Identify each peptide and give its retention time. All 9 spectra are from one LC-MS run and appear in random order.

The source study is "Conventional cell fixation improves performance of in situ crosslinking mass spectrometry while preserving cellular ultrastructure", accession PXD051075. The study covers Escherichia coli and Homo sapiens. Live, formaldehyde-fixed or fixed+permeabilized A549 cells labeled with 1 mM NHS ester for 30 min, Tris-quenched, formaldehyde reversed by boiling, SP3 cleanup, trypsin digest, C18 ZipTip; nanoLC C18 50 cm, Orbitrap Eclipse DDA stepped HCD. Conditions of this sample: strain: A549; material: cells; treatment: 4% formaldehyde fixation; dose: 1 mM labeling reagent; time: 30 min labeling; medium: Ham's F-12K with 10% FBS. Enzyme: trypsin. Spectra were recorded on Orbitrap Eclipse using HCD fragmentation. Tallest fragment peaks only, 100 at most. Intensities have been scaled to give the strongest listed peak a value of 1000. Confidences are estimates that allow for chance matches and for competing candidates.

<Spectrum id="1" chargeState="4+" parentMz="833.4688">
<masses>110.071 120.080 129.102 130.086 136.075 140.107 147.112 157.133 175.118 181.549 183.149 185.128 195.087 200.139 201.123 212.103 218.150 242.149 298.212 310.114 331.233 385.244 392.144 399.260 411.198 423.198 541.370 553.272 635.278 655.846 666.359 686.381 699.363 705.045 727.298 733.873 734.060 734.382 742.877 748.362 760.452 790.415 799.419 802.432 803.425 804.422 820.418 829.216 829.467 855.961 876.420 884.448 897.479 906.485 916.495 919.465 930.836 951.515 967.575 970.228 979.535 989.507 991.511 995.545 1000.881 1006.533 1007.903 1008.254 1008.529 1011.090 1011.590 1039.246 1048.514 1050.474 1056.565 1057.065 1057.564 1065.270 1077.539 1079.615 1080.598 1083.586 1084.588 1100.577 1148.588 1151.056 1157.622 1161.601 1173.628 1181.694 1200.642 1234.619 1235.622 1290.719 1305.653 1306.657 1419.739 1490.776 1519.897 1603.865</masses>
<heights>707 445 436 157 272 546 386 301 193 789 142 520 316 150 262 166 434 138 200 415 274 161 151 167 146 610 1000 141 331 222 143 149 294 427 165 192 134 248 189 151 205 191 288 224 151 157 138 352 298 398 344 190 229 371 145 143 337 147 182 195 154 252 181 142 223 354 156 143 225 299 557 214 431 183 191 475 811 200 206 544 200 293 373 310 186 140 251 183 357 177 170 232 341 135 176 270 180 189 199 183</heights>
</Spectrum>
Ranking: {"HGDLPDIQIK[+56.0262]HSSLITPLQAVAQRDPIIAK": "90%"}
Fragment matches:
  110.071 Imm-H
  129.102 y(1)-H2O+
  130.086 y(1)-NH3+
  147.112 y(1)+
  157.133 int(IA-CO)
  185.128 int(IA)
  195.087 b(2)+
  200.139 y(2)-H2O+
  201.123 y(2)-NH3+
  212.103 b(4)++
  218.150 y(2)+
  242.149 int(IQ)
  298.212 int(IK[+56.0262])
  310.114 b(3)+
  331.233 y(3)+
  423.198 b(4)+
  541.370 y(5)+
  635.278 b(6)+
  655.846 b(11)++
  699.363 b(12)++
  733.873 b(13)-H2O++
  742.877 b(13)++
  748.362 b(7)+
  760.452 y(14)++
  790.415 b(14)-H2O++
  799.419 b(14)++
  829.216 precursor-NH3++++
  829.467 precursor-NH3++++ iso1
  855.961 b(15)++
  876.420 b(8)+
  897.479 b(16)-H2O++
  906.485 b(16)++
  930.836 b(25)+++
  967.575 y(18)++
  970.228 y(26)+++
  989.507 b(9)+
  1000.881 b(27)+++
  1011.090 y(19)++
  1011.590 y(9)+
  1065.270 y(29)+++
  1079.615 y(20)++
  1173.628 b(10)+
  1181.694 y(11)+
  1519.897 y(14)+
RT (min): 146.4

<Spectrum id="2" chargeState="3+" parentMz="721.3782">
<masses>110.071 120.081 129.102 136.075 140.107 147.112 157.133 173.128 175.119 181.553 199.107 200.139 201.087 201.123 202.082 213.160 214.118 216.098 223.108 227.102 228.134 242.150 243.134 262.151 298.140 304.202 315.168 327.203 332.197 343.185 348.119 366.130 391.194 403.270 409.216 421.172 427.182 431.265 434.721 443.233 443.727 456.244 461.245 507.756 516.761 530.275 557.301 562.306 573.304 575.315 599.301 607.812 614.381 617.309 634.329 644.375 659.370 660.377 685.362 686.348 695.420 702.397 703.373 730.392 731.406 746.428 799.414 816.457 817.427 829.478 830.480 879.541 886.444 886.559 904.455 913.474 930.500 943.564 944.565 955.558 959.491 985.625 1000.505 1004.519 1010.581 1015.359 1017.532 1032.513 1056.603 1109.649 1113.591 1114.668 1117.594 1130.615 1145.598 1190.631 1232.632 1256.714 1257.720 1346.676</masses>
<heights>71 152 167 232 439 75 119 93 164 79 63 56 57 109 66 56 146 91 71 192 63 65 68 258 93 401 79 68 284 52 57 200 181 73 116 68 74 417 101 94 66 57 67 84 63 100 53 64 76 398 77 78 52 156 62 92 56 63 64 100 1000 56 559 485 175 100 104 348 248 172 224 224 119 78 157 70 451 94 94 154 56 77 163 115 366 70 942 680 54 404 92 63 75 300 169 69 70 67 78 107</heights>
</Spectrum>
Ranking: {"MRIESLSSQLSNLQK[+56.0262]ESR": "90%"}
Fragment matches:
  175.119 y(1)+
  200.139 int(NL-CO)
  201.123 b(3)++
  202.082 int(SN)
  216.098 int(SQ)
  228.134 int(NL)
  242.150 int(QL)
  243.134 int(IE)
  262.151 y(2)+
  315.168 int(LSN)
  343.185 y(5)-H2O++
  391.194 y(3)+
  409.216 b(7)++
  443.727 b(8)-H2O++
  507.756 b(9)-H2O++
  516.761 b(9)++
  530.275 b(4)+
  557.301 y(4)-H2O+
  573.304 b(10)++
  575.315 y(4)+
  599.301 b(5)-H2O+
  607.812 b(11)-H2O++
  617.309 b(5)+
  685.362 y(5)-H2O+
  686.348 y(5)-NH3+
  702.397 a(6)+
  703.373 y(5)+
  730.392 b(6)+
  799.414 b(7)-H2O+
  816.457 y(6)+
  817.427 b(7)+
  886.444 b(8)-H2O+
  904.455 b(8)+
  913.474 y(7)-NH3+
  930.500 y(7)+
  1000.505 y(8)-NH3+
  1004.519 a(9)+
  1017.532 y(8)+
  1032.513 b(9)+
  1113.591 y(9)-NH3+
  1130.615 y(9)+
  1145.598 b(10)+
  1232.632 b(11)+
  1346.676 b(12)+
RT (min): 113.1

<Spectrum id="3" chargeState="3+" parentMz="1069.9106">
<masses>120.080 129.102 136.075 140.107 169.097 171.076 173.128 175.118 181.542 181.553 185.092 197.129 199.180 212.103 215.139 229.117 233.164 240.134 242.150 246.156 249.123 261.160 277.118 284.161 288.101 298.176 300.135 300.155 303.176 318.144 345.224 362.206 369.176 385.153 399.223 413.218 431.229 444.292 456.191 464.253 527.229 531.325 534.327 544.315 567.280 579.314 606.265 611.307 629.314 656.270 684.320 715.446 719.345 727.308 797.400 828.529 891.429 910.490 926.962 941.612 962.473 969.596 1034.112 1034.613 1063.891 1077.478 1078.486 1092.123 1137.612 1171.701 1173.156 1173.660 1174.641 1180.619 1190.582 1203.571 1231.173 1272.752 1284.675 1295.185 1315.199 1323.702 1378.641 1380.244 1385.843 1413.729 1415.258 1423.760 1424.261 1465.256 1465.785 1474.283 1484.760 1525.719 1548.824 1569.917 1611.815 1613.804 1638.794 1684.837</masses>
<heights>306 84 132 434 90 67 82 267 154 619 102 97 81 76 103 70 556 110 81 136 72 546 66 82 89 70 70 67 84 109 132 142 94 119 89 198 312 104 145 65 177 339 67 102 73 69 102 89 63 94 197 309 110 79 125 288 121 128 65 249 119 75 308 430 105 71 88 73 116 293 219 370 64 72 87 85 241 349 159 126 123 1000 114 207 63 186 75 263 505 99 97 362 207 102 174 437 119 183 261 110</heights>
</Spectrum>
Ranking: {"IFTSIGEDYDERVLPSITTEILK[+56.0262]SVVAR": "90%"}
Fragment matches:
  120.080 Imm-F
  136.075 Imm-Y
  175.118 y(1)+
  185.092 int(PS)
  197.129 int(IT-H2O)
  215.139 int(IT)
  233.164 a(2)+
  246.156 y(2)+
  249.123 int(FT)
  261.160 b(2)+
  298.176 int(LPS)
  300.155 int(IGE)
  345.224 y(3)+
  362.206 b(3)+
  399.223 int(PSIT)
  431.229 b(4)-H2O+
  444.292 y(4)+
  531.325 y(5)+
  544.315 b(5)-H2O+
  629.314 int(PSITTE)
  715.446 y(6)+
  828.529 y(7)+
  941.612 y(8)+
  969.596 y(17)++
  1034.112 y(18)++
  1034.613 y(18)++ iso1
  1171.701 y(10)+
  1173.156 y(20)++
  1173.660 y(20)++ iso1
  1272.752 y(11)+
  1295.185 y(22)++
  1315.199 y(23)-NH3++
  1323.702 y(23)++
  1380.244 y(24)++
  1385.843 y(12)+
  1415.258 y(25)-NH3++
  1423.760 y(25)++
  1424.261 y(25)++ iso1
  1474.283 y(26)++
  1525.719 b(13)+
  1569.917 y(14)+
  1638.794 b(14)+
RT (min): 207.0

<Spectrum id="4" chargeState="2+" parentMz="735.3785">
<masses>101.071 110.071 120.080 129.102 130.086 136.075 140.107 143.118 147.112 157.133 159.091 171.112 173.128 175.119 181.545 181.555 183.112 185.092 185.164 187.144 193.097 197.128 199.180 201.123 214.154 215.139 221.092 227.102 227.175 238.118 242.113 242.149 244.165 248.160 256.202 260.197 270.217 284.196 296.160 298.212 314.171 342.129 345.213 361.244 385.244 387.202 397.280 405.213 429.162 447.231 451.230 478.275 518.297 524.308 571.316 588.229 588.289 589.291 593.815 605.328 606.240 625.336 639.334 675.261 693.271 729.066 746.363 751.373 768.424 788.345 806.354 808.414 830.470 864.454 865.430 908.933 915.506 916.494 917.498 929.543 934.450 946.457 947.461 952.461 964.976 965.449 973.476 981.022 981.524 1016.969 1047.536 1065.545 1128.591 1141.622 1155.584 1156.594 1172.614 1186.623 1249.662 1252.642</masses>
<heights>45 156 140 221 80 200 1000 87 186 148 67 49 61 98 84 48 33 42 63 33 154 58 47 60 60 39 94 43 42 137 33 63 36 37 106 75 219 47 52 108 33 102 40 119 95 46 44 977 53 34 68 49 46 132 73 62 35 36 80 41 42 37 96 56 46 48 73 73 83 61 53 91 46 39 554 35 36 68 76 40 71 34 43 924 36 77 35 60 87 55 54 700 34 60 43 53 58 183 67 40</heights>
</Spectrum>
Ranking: {"GYK[+56.0262]LSPEDYTLK": "90%"}
Fragment matches:
  129.102 y(1)-H2O+
  130.086 y(1)-NH3+
  136.075 Imm-Y
  147.112 y(1)+
  173.128 int(LS-CO)
  183.112 int(LS-H2O)
  185.092 int(SP)
  187.144 int(TL-CO)
  193.097 a(2)+
  197.128 int(TL-H2O)
  201.123 int(LS)
  215.139 int(TL)
  221.092 b(2)+
  227.102 int(PE)
  260.197 y(2)+
  270.217 int(K[+56.0262]L-CO)
  298.212 int(K[+56.0262]L)
  342.129 int(PED)
  361.244 y(3)+
  385.244 int(K[+56.0262]LS)
  387.202 b(3)-H2O+
  405.213 b(3)+
  429.162 int(SPED)
  518.297 b(4)+
  524.308 y(4)+
  605.328 b(5)+
  606.240 int(PEDYT)
  625.336 y(10)++
  639.334 y(5)+
  865.430 y(7)+
  934.450 y(8)-H2O+
  946.457 b(8)+
  952.461 y(8)+
  1047.536 y(9)-H2O+
  1065.545 y(9)+
  1249.662 y(10)+
RT (min): 109.8

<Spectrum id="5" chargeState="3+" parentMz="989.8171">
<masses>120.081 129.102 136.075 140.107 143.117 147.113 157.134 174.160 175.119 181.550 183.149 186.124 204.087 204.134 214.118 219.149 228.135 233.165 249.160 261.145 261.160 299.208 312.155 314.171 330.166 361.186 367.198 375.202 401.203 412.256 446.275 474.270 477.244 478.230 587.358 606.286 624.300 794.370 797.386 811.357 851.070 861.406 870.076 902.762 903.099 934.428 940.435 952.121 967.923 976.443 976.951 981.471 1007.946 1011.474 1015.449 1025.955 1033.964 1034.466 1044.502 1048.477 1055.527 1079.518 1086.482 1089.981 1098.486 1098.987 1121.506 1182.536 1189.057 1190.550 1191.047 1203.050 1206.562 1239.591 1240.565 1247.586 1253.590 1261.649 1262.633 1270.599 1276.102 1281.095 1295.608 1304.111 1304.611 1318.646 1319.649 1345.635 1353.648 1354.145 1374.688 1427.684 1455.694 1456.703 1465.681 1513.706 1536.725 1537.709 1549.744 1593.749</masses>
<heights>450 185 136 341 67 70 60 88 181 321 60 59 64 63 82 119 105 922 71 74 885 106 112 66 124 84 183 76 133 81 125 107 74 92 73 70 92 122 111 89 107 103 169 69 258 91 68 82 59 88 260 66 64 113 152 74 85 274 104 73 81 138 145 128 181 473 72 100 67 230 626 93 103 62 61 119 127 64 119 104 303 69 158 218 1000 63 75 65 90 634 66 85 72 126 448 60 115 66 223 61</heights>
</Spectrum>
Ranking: {"IFVGGIK[+57.0215]EDTEEHHLRDYFEQYGK": "90%"}
Fragment matches:
  120.081 Imm-F
  129.102 y(1)-H2O+
  136.075 Imm-Y
  147.113 y(1)+
  186.124 y(2)-H2O+
  204.134 y(2)+
  214.118 int(VGG)
  228.135 int(GGI)
  233.165 a(2)+
  261.160 b(2)+
  299.208 int(IK[+57.0215])
  361.186 int(FVGG)
  367.198 y(3)+
  446.275 a(5)+
  474.270 b(5)+
  477.244 y(4)-H2O+
  478.230 y(4)-NH3+
  587.358 b(6)+
  606.286 y(5)-H2O+
  624.300 y(5)+
  861.406 y(13)++
  870.076 y(21)+++
  903.099 y(22)+++
  934.428 y(7)+
  952.121 y(23)+++
  976.443 y(15)++
  1033.964 y(16)++
  1089.981 y(17)-NH3++
  1098.486 y(17)++
  1182.536 y(18)-NH3++
  1191.047 y(18)++
  1247.586 y(19)++
  1276.102 y(20)++
  1295.608 y(21)-H2O++
  1304.611 y(21)++
  1318.646 y(10)+
  1319.649 y(10)+ iso1
  1345.635 y(22)-NH3++
  1354.145 y(22)++
  1427.684 y(23)++
  1455.694 y(11)+
  1456.703 y(11)+ iso1
RT (min): 131.1

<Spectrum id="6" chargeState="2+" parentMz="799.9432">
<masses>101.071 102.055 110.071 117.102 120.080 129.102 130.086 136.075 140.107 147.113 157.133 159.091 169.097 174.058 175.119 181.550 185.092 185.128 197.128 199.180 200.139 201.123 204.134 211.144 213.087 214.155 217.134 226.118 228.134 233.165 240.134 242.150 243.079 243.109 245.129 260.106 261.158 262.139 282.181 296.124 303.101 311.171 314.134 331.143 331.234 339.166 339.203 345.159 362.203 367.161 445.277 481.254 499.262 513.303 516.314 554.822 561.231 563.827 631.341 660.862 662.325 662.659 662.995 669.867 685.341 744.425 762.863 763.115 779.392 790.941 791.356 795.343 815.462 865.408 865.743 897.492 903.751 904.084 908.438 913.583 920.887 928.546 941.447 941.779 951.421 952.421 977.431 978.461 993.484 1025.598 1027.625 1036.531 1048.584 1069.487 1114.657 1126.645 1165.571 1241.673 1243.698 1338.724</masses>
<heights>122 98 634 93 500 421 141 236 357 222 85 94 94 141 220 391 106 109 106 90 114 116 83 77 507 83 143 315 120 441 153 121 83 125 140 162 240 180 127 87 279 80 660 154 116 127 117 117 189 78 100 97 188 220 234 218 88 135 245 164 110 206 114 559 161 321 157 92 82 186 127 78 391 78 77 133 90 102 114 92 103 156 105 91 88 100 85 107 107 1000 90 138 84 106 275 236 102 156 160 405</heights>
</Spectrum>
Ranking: {"LFPDTPLALDANK[+56.0262]K": "90%"}
Fragment matches:
  120.080 Imm-F
  129.102 y(1)-H2O+
  130.086 y(1)-NH3+
  147.113 y(1)+
  233.165 a(2)+
  261.158 b(2)+
  282.181 int(PLA)
  296.124 int(PDT-H2O)
  314.134 int(PDT)
  331.234 y(2)+
  445.277 y(3)+
  513.303 y(9)++
  516.314 y(4)+
  554.822 y(10)-H2O++
  563.827 y(10)++
  631.341 y(5)+
  660.862 y(12)-H2O++
  669.867 y(12)++
  744.425 y(6)+
  790.941 precursor-H2O++
  815.462 y(7)+
  928.546 y(8)+
  1025.598 y(9)+
  1126.645 y(10)+
  1241.673 y(11)+
  1338.724 y(12)+
RT (min): 130.0

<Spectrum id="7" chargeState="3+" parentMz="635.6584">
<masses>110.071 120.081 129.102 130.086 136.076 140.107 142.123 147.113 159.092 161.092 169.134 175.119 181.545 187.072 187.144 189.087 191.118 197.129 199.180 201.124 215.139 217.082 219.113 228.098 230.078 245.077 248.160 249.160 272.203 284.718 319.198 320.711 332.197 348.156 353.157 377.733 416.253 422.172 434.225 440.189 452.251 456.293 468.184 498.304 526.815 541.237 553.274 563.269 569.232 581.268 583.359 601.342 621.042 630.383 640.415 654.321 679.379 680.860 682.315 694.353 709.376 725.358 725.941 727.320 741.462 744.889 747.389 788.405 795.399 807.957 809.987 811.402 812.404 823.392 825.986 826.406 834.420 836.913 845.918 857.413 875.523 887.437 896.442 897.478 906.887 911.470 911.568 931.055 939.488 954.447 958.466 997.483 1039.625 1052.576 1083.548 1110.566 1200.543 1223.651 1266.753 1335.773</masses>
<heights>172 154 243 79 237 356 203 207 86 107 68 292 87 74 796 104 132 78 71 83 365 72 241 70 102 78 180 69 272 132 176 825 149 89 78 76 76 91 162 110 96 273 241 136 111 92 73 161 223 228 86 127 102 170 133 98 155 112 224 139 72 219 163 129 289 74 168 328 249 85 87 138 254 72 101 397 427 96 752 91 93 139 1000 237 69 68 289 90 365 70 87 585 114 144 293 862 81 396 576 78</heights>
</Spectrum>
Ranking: {"ITDSAGHILYSK[+56.0262]EDATK": "90%"}
Fragment matches:
  110.071 Imm-H
  129.102 y(1)-H2O+
  130.086 y(1)-NH3+
  136.076 Imm-Y
  147.113 y(1)+
  187.072 int(DA)
  187.144 a(2)+
  189.087 int(TD-CO)
  197.129 b(2)-H2O+
  215.139 b(2)+
  217.082 int(TD)
  245.077 int(ED)
  248.160 y(2)+
  319.198 y(3)+
  353.157 int(SAGH)
  434.225 y(4)+
  563.269 y(5)+
  654.321 a(7)+
  680.860 y(11)++
  682.315 b(7)+
  709.376 y(12)++
  744.889 y(13)++
  747.389 y(6)+
  788.405 y(14)++
  795.399 b(8)+
  834.420 y(7)+
  836.913 y(15)-H2O++
  845.918 y(15)++
  887.437 y(16)-H2O++
  896.442 y(16)++
  997.483 y(8)+
  1110.566 y(9)+
  1223.651 y(10)+
RT (min): 80.8

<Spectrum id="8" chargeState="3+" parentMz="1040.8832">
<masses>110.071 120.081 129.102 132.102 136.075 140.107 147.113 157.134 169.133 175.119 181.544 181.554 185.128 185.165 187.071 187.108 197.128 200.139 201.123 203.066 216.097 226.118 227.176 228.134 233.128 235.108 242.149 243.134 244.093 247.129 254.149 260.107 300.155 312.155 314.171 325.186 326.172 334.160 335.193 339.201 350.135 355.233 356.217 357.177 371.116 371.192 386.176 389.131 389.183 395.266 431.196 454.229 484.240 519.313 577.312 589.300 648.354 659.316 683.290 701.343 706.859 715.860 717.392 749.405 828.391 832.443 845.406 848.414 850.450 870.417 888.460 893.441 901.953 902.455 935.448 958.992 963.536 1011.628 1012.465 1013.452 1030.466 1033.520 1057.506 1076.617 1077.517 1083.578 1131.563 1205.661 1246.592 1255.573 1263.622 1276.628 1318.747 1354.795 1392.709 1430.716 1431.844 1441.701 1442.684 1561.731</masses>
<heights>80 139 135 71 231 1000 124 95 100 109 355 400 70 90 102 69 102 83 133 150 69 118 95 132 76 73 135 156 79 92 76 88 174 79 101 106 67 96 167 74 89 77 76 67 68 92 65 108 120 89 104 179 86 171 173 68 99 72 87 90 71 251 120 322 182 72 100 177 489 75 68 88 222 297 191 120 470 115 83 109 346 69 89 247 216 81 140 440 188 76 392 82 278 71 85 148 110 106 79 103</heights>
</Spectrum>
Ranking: {"VIGMHYFSPVDK[+56.0262]MQLLEIITTEK[+56.0262]TSK": "90%"}
Fragment matches:
  110.071 Imm-H
  120.081 Imm-F
  129.102 y(1)-H2O+
  136.075 Imm-Y
  147.113 y(1)+
  185.165 a(2)+
  312.155 int(PVD)
  335.193 y(3)+
  355.233 int(QLL)
  356.217 int(LLE)
  431.196 int(DK[+56.0262]M)
  519.313 y(4)+
  648.354 y(5)+
  701.343 b(6)+
  706.859 b(12)-H2O++
  715.860 b(12)++
  749.405 y(6)+
  832.443 y(7)-H2O+
  845.406 b(14)++
  848.414 b(7)+
  850.450 y(7)+
  893.441 b(15)-NH3++
  901.953 b(15)++
  902.455 b(15)++ iso1
  935.448 b(8)+
  963.536 y(8)+
  1076.617 y(9)+
  1131.563 b(10)+
  1205.661 y(10)+
  1246.592 b(11)+
  1318.747 y(11)+
  1430.716 b(12)+
RT (min): 209.7

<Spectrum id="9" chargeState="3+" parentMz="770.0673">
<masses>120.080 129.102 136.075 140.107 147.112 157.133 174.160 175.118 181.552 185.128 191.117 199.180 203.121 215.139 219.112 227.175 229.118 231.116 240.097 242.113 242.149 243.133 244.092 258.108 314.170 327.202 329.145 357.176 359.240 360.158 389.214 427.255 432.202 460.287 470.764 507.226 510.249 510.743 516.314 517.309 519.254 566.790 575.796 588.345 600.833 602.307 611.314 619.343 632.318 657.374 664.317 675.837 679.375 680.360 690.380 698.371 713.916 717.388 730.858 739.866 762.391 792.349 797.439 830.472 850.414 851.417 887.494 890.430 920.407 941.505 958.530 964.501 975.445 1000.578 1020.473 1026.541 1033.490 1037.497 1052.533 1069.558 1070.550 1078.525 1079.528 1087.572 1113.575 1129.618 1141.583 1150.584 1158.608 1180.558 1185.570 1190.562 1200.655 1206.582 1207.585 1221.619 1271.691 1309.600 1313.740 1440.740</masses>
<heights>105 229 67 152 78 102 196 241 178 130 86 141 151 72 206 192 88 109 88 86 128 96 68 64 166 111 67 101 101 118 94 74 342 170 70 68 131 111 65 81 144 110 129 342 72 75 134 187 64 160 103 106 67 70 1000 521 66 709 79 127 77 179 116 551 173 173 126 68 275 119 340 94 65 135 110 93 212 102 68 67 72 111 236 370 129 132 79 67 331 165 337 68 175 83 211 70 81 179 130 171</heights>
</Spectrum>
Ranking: {"QKHSQAVEELAEQLEQTK[+56.0262]R": "90%"}
Fragment matches:
  120.080 b(2)-H2O++
  175.118 y(1)+
  314.170 int(ELA)
  329.145 int(AEQ)
  359.240 y(2)+
  460.287 y(3)+
  470.764 y(7)-H2O++
  510.249 b(9)-H2O++
  510.743 b(9)-NH3++
  519.254 b(9)++
  566.790 b(10)-H2O++
  575.796 b(10)++
  588.345 y(4)+
  602.307 b(11)-H2O++
  611.314 b(11)++
  675.837 b(12)++
  717.388 y(5)+
  730.858 b(13)-H2O++
  739.866 b(13)++
  762.391 b(7)-NH3+
  830.472 y(6)+
  941.505 y(7)-NH3+
  958.530 y(7)+
  1020.473 b(9)-NH3+
  1037.497 b(9)+
  1069.558 y(8)-H2O+
  1070.550 y(8)-NH3+
  1087.572 y(8)+
  1141.583 y(9)-NH3+
  1150.584 b(10)+
  1158.608 y(9)+
  1221.619 b(11)+
  1271.691 y(10)+
RT (min): 105.7